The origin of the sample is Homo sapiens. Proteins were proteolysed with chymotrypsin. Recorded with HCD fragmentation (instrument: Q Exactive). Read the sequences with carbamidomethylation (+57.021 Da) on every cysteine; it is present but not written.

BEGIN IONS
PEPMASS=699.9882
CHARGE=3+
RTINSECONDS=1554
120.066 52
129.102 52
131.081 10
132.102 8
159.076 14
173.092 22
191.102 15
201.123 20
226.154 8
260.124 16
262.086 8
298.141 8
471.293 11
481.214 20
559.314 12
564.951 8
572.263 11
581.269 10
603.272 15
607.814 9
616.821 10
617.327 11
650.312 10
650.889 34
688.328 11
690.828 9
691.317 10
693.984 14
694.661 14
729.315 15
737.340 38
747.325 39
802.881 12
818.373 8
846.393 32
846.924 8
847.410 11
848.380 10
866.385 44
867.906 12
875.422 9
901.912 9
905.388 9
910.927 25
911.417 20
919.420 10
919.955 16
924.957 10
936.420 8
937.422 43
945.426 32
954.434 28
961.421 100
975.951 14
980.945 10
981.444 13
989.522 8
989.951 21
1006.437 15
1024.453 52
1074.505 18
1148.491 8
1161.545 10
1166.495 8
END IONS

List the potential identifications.
KSSQGDSGVDLSAESRESSAT - very strong, 99%

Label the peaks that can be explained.
y1 120.07 | int. SA-CO 131.08 | int. SA 159.08 | y2-H2O 173.09 | y2 191.10 | int. LS 201.12 | y3-H2O 260.12 | b10^2+ 481.21 | b12-H2O^2+ 572.26 | b12^2+ 581.27 | b6 603.27 | y6 650.31 | p-H2O^3+ 693.98 | b8-H2O 729.32 | y7 737.34 | b8 747.33 | b16^2+ 802.88 | b9 846.39 | y8-H2O 848.38 | y8 866.39 | b18-H2O^2+ 901.91 | y9-H2O 919.42 | y9 937.42 | b19-H2O^2+ 945.43 | b19^2+ 954.43 | b10 961.42 | b20-H2O^2+ 980.95 | b20-NH3^2+ 981.44 | b20^2+ 989.95 | y10-H2O 1006.44 | y10 1024.45 | b11 1074.51 | b12 1161.55

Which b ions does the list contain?
b6, b8, b9, b10, b11, b12, b16, b19 and b20.